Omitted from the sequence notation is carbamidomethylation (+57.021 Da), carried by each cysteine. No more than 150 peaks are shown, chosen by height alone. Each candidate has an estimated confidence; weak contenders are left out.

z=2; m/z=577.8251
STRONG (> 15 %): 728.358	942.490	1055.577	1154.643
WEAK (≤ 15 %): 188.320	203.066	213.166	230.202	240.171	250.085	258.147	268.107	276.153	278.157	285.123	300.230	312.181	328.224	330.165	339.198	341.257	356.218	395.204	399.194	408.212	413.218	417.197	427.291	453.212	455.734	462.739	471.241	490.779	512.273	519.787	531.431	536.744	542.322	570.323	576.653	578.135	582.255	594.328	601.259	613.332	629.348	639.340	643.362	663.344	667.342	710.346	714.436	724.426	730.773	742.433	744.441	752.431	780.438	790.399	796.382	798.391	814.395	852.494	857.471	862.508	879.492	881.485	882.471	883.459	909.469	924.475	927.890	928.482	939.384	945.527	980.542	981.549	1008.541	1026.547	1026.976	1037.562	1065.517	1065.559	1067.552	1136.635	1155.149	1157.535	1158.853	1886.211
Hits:
1) VLK[hydroxyisobutyryl]DSLHEK, 90%
Modified residues: hydroxyisobutyrylation on K3
Theoretical neutral mass: 1153.6343 Da
Error: +1.2 ppm
Precursor neutral mass: 1153.636 Da
Fragment annotation: [(276.153, "y2+"), (413.218, "y3+"), (613.332, "y5+"), (728.358, "y6+"), (942.490, "y7+"), (1055.577, "y8+"), (427.291, "b3+"), (542.322, "b4+"), (629.348, "b5+"), (742.433, "b6+"), (879.492, "b7+"), (1008.541, "b8+"), (258.147, "y2-H2O+"), (395.204, "y3-H2O+"), (710.346, "y6-H2O+"), (924.475, "y7-H2O+"), (462.739, "y7-H2O++"), (1037.562, "y8-H2O+"), (724.426, "b6-H2O+"), (714.436, "a6+"), (980.542, "a8+"), (1154.643, "p+"), (203.066, "DS internal"), (300.230, "LK[hydroxyisobutyryl]-CO internal"), (328.224, "LK[hydroxyisobutyryl] internal"), (330.165, "K[hydroxyisobutyryl]D internal"), (417.197, "K[hydroxyisobutyryl]DS internal"), (453.212, "DSLH internal"), (981.549, "a8+ isotope")]

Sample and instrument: Sampled organism(s): Mus musculus. The sample: material: kidney. Enzyme used for proteolysis: trypsin. Instrument: timsTOF Pro. Fragment m/z values are singly charged equivalents where a charge could be assigned, and as recorded otherwise.